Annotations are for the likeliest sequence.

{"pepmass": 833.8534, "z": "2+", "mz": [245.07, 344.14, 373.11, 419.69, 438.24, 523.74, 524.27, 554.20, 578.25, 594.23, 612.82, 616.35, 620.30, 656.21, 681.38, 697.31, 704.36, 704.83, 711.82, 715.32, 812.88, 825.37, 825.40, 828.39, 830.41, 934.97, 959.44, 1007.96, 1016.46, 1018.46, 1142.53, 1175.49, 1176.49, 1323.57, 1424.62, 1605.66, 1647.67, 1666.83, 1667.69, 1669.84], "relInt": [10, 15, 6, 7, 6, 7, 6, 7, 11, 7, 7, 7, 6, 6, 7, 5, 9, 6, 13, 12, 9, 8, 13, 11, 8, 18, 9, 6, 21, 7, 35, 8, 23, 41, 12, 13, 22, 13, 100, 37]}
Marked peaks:
y5: 578.25
y6: 715.32
y7: 828.39
y8: 959.44
y9: 1016.46
y10: 1176.49
y11: 1323.57
y12²⁺: 711.82
b2: 245.07
b3: 344.14
y6-H2O: 697.31
What it could be:
1. EDVFC(+57.02)GMLHC(+57.02)DGVK, probability 99%
PTMs: carbamidomethylation on C5 and carbamidomethylation on C10
Calculated mass: 1665.6949 Da
Matched intensity: 30%
Precursor neutral mass: 1665.692 Da

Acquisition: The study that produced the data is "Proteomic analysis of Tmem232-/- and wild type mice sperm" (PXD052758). Sampled organism(s): Mus musculus. Experimental condition: material: sperm from caudal epididymis; time: 8 weeks old; multiplexed genotypes: Tmem232 knockout and wild type. The digestion used trypsin. The experiment used timsTOF Pro as its mass spectrometer. The software merged each recognised isotope cluster into one peak at charge 1.